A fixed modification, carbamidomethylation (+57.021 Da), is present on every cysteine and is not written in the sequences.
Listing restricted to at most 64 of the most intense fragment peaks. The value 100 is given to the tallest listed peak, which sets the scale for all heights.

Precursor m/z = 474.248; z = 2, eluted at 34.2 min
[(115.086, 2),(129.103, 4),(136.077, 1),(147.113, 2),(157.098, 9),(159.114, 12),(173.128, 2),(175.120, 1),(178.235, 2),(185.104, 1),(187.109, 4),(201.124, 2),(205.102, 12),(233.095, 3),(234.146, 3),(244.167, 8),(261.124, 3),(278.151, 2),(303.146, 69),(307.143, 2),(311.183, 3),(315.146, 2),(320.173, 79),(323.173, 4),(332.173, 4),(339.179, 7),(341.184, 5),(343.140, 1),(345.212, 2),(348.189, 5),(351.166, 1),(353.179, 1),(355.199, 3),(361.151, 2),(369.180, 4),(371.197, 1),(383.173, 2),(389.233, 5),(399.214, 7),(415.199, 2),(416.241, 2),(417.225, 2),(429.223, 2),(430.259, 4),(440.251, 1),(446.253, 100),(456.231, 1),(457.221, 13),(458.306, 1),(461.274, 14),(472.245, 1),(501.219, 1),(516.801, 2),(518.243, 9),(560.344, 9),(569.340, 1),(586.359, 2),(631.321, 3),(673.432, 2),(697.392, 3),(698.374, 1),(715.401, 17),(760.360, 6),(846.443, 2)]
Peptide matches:
  TMEQLTPK (prob. 90%)
PTMs: none
Share of listed intensity explained: 12%
Backbone bonds with an ion: 7 of 7
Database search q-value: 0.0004
Peaks accounted for: y1 = 147.113; y2 = 244.167; y3 = 345.212; y4 = 458.306; y5 = 586.359; y6 = 715.401; y7 = 846.443; b2 = 233.095; y1-H2O = 129.103; y5-NH3 = 569.340; y6-H2O = 697.392; y6-NH3 = 698.374; a2 = 205.102

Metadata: Proteolysis was carried out with trypsin. Instrument: Orbitrap Fusion Lumos, HCD.